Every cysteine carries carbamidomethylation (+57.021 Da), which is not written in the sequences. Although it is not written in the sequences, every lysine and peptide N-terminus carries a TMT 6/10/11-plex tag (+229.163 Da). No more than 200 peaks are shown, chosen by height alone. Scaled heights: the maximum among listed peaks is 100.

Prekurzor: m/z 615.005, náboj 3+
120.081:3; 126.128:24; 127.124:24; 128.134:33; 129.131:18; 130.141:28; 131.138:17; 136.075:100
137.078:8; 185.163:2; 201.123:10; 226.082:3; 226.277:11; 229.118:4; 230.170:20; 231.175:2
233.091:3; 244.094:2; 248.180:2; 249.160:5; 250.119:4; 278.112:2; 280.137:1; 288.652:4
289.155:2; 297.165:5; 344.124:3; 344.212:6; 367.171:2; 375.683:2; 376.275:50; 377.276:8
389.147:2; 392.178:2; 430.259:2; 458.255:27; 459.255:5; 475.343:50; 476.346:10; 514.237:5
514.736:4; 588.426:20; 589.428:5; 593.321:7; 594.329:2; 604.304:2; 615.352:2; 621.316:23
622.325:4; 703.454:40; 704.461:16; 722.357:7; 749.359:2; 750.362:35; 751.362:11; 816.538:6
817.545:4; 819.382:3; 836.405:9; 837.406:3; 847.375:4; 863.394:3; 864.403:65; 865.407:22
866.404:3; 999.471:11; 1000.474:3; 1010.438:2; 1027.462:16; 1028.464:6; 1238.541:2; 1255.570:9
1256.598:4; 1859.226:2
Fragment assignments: 126.128 tag reporter; 127.124 tag reporter; 128.134 tag reporter; 129.131 tag reporter; 130.141 tag reporter; 131.138 tag reporter; 136.075 imm. Y; 137.078 imm. Y M+1; 201.123 internal ID-CO; 226.082 internal EN-H2O; 229.118 internal ID; 230.170 whole tag; 231.175 whole tag M+1; 244.094 internal EN; 250.119 internal NY-CO; 278.112 internal NY; 344.212 b1; 376.275 y1; 377.276 y1 M+1; 392.178 internal YID; 430.259 a2; 458.255 b2; 459.255 b2 M+1; 475.343 y2; 476.346 y2 M+1; 588.426 y3; 589.428 y3 M+1; 593.321 a3; 594.329 a3 M+1; 621.316 b3; 622.325 b3 M+1; 703.454 y4; 704.461 y4 M+1; 750.362 b4; 751.362 b4 M+1; 816.538 y5; 817.545 y5 M+1; 836.405 a5; 837.406 a5 M+1; 847.375 b5-NH3; 864.403 b5; 865.407 b5 M+1; 866.404 b5 M+2; 999.471 a6; 1000.474 a6 M+1; 1010.438 b6-NH3; 1027.462 b6; 1028.464 b6 M+1; 1238.541 b8-NH3; 1255.570 b8
Putative peptide: NNYENYIDIVK
ID confidence: 0.99
Modified residues: only the fixed ones | Molecular formula: C78[13C]8H133N17[15N]2O25 | Monoisotopic mass: 1841.9929 Da | Share of listed intensity explained: 91% | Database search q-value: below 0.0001 | Neutral mass: 1841.993 Da

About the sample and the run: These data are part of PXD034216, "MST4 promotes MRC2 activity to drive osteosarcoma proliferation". The sample originates from Homo sapiens. Sample conditions: strain: SaOS-2; material: osteosarcoma cells; tmt mix: MST4 overexpression and empty vector control, three replicates each. Digest: trypsin. Run on Orbitrap Fusion, fragmented with HCD.